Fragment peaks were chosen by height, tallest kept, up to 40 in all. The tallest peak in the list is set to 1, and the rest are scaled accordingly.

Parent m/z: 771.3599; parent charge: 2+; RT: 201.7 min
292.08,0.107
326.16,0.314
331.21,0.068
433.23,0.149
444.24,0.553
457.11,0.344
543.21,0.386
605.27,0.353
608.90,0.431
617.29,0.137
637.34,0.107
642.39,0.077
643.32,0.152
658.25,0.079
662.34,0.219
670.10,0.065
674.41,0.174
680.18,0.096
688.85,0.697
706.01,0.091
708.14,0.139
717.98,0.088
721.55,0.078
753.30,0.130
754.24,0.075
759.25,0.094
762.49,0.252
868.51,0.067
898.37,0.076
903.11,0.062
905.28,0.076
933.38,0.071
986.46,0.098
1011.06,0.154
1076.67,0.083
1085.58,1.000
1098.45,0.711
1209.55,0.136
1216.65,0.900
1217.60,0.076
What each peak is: 1085.58 is b(8); 1216.65 is b(9); 1098.45 is y(9); 444.24 is b(2); 457.11 is y(3); 326.16 is y(2); 762.49 is p-H2O++; 986.46 is b(7); 642.39 is b(4); 1217.60 is b(9) isotope; 331.21 is b(1)
Matches:
1. (+229.16)-TIPTDDNVMC(+57.02)F (high)
Mods: a TMT 6/10/11-plex tag on the N-terminus and carbamidomethylation on C10
Share of listed intensity explained: 49%
Bonds covered: 6 of 10
Organism: Rattus norvegicus
Termini: one end was not made by the enzyme
Order not fixed by the main ion series: P3-T4, D5-N7, C10-F11

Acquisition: Sample source (organism): Rattus norvegicus. Liver homogenised, or plasma depleted of six abundant proteins; SDS denaturation, TCEP/iodoacetamide, acetone precipitation, trypsin/LysC digest, TMT labelling, high-pH reversed-phase fractionation into 8 fractions; nanoLC C18 75 cm, Orbitrap Fusion Lumos SPS-MS3. The proteins had been digested by trypsin. Mass spectrometer: Orbitrap Fusion Lumos. Fragmentation method: CID. Fragment m/z values are accurate only to about 0.5.